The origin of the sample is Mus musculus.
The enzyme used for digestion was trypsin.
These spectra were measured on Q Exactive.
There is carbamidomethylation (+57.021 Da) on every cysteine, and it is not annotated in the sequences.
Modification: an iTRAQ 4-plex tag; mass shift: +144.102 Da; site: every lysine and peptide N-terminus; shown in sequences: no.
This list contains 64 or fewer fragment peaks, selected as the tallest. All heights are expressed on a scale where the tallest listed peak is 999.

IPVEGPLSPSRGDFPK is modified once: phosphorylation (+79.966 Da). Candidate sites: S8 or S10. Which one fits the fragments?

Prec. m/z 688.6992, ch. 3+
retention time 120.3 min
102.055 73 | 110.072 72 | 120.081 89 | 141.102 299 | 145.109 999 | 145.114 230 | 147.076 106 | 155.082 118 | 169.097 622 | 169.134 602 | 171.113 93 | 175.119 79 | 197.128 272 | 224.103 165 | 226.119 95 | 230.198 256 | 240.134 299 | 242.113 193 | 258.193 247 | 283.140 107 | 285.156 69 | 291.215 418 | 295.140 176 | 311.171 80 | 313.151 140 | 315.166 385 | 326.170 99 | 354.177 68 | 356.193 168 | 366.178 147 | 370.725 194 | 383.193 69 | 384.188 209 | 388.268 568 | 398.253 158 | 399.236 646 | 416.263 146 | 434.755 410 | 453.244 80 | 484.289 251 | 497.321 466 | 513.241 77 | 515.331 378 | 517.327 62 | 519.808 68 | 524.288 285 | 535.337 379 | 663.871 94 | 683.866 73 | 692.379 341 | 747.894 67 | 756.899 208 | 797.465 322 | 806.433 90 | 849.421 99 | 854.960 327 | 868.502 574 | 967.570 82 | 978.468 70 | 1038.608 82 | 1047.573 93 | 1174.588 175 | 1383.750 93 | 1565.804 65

S8 bears the modification, and the peptide is IPVEGPLS[Phospho]PSRGDFPK. Looking at y8 2+ at 524.288 and y8 at 1047.573, the match is with S8, not with S10.

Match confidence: very strong, 99%
Ion assignments:
* 145.109 = tag ion
* 388.268 = y2
* 291.215 = y1
* 535.337 = y3
* 692.379 = y12-H3PO4 2+
* 854.960 = y15-H3PO4 2+
* 524.288 = y8 2+
* 230.198 = a1
* 258.193 = b1
* 756.899 = y13-H3PO4 2+
* 326.170 = int(PVE)
* 663.871 = y11-H3PO4 2+
* 1047.573 = y8
* 1383.750 = y12-H3PO4
* 806.433 = y14-H3PO4 2+
* 120.081 = imm(F)
* 513.241 = int(PSRGD)
* 102.055 = imm(E)
* 383.193 = int(PVEG)
* 517.327 = y3-H2O